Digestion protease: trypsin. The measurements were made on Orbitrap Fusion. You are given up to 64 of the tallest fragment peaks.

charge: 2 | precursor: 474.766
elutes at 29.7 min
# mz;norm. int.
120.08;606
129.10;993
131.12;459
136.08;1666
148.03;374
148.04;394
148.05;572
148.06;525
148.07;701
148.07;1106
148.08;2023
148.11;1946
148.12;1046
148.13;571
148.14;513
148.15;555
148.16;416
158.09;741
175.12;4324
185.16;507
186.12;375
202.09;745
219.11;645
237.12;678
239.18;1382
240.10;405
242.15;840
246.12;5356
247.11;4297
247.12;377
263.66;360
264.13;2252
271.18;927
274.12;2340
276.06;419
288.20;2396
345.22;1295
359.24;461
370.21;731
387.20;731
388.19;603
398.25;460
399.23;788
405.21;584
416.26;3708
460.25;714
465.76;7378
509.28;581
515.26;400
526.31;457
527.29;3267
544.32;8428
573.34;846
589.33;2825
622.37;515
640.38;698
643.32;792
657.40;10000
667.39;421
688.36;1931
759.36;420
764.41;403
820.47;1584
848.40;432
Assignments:
175.12: y1 +R
288.20: y2 +L
416.26: y3 +Q
544.32: y4 +Q
657.40: y5 +L
820.47: y6 +Y
405.21: b3 +QYL
158.09: y1-NH3
271.18: y2-NH3
398.25: y3-H2O
399.23: y3-NH3
526.31: y4-H2O
527.29: y4-NH3
640.38: y5-NH3
274.12: b2-H2O
387.20: b3-H2O
388.19: b3-NH3
515.26: b4-H2O
643.32: b5-H2O
264.13: a2
465.76: precursor-H2O++
242.15: internal LQ
370.21: internal LQQ
136.08: immonium Y
Peptide call: QYLQQLR (prob. 99%)
PTMs: none; Explained intensity: 59%; Order not fixed by the main ion series: none